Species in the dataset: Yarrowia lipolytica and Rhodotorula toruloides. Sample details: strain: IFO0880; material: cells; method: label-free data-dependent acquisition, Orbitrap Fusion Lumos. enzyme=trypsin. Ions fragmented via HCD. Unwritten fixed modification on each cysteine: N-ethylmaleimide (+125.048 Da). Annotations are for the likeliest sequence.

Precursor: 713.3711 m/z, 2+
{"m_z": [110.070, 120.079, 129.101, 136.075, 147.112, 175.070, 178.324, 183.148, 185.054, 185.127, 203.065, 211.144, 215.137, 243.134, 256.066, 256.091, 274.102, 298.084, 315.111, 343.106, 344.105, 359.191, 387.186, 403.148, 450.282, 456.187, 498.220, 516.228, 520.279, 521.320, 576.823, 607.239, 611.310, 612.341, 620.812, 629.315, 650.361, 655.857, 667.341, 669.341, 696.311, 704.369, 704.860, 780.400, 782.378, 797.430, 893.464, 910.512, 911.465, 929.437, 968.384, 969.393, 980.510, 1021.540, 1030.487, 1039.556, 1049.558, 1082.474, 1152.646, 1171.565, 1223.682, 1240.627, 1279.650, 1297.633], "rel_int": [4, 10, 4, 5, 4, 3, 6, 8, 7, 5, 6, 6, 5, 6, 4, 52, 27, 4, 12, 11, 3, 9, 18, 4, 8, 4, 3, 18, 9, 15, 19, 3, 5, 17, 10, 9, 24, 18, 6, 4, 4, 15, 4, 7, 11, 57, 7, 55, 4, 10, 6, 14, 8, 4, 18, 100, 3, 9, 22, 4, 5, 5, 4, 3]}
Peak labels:
147.112 → y1 +K
450.282 → y3 +FR
521.320 → y4 +A
650.361 → y5 +E
797.430 → y6 +F
910.512 → y7 +L
1039.556 → y8 +E
520.279 → y8 2+
1152.646 → y9 +I
576.823 → y9 2+
1223.682 → y10 +A
612.341 → y10 2+
655.857 → y11 2+ +S
203.065 → b2 +DS
274.102 → b3 +A
387.186 → b4 +I
516.228 → b5 +E
629.315 → b6 +L
129.101 → y1-H2O
780.400 → y6-NH3
1021.540 → y8-H2O
185.054 → b2-H2O
256.091 → b3-H2O
498.220 → b5-H2O
611.310 → b6-H2O
175.070 → a2
359.191 → a4
704.369 → precursor-H2O 2+
704.860 → precursor-NH3 2+
185.127 → int AI
215.137 → int IE-CO
243.134 → int IE
120.079 → Imm-F
Match: DSAIELFEAFRK 0.99
Molecular formula: C65H100N16O20
From protein: Mitochondrial protein (AAT19DRAFT_15148, A0A2T0A6D3)
Position in protein: 127-138
Taxon: Rhodotorula toruloides
Residues whose order the peaks leave open: F10-R11